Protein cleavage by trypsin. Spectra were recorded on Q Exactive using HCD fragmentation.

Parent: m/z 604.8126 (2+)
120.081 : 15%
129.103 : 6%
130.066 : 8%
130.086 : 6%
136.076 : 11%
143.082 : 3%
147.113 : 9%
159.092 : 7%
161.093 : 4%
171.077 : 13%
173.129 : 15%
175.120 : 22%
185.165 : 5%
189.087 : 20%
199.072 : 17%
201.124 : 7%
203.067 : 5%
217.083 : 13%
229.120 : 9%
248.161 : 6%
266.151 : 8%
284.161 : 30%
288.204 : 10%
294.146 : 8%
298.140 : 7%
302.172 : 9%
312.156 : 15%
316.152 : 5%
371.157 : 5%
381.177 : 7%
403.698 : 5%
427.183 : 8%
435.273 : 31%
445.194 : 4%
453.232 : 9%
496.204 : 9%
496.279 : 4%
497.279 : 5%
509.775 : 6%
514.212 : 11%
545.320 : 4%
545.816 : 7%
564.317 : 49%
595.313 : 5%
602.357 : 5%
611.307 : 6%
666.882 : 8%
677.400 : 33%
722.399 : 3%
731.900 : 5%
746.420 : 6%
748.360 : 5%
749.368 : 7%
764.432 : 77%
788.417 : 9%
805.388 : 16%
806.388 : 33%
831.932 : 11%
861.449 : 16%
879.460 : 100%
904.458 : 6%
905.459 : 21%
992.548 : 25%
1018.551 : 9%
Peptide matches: {"ESIDSLEFLR": 0.99}
PTMs: none; Molecular formula: C53H85N13O19; Matched intensity: 61%; Bonds covered: 8 of 9; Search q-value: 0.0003
Peak labels: y1 175.120, y2 288.204, y3 435.273, y4 564.317, y5 677.400, y6 764.432, y7 879.460, y8 992.548, b2 217.083, b4 445.194, y6-H2O 746.420, y7-H2O 861.449, b2-H2O 199.072, b3-H2O 312.156, b4-H2O 427.183, b5-H2O 514.212, a2 189.087, a3 302.172, int. SI-CO 173.129, int. SI 201.124, int. DS 203.067, int. ID 229.120, int. SID-H2O 298.140, int. SID 316.152, imm. F 120.081